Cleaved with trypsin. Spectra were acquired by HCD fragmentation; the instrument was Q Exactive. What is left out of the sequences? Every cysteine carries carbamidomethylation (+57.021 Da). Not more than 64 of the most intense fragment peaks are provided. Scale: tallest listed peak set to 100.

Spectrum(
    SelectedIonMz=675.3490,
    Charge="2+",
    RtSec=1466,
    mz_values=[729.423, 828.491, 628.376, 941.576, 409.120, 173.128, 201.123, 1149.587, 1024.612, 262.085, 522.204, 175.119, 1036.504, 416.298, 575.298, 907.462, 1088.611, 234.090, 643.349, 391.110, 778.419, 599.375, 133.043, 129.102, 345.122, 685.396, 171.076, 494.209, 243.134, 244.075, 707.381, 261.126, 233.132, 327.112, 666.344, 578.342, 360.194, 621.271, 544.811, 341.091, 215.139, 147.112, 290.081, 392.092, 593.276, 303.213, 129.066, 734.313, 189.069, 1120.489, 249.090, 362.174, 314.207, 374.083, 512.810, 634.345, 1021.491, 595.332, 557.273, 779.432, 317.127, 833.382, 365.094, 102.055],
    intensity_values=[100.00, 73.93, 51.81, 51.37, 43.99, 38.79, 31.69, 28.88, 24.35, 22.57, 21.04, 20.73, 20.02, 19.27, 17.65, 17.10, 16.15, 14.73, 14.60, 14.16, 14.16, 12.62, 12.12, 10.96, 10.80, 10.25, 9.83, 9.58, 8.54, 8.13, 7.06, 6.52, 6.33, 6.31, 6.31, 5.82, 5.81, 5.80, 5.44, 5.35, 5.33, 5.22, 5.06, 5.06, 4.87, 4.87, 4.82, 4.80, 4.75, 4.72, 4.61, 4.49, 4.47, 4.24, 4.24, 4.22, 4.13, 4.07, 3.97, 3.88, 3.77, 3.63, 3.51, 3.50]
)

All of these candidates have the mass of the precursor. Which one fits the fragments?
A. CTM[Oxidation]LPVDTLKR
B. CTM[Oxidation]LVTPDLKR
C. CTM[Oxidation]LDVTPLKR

B, which is CTM[Oxidation]LVTPDLKR. Count the b and y ions that match: 11 for A, 14 for B and 11 for C.

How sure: confident
Peaks accounted for: a1 at 133.043; int(VT-28) at 173.128; y1 at 175.119; int(VT) at 201.123; int(M[Oxidation]L-28) at 233.132; a2 at 234.090; b2-18 at 244.075; int(TM[Oxidation]) at 249.090; int(M[Oxidation]L) at 261.126; b2 at 262.085; y2 at 303.213; int(LVT) at 314.207; b3-64 at 345.122; int(M[Oxidation]LV) at 360.194; int(TM[Oxidation]L) at 362.174; b3-18 at 391.110; b3 at 409.120; y3 at 416.298; a4 at 494.209; y9-64^2 at 512.810; b4 at 522.204; y9^2 at 544.811; b5-64 at 557.273; a5 at 593.276; y10^2 at 595.332; b5 at 621.271; y5 at 628.376; precursor-64^2 at 643.349; precursor-18^2 at 666.344; y6 at 729.423; y7 at 828.491; y8 at 941.576; y9-64 at 1024.612; y9 at 1088.611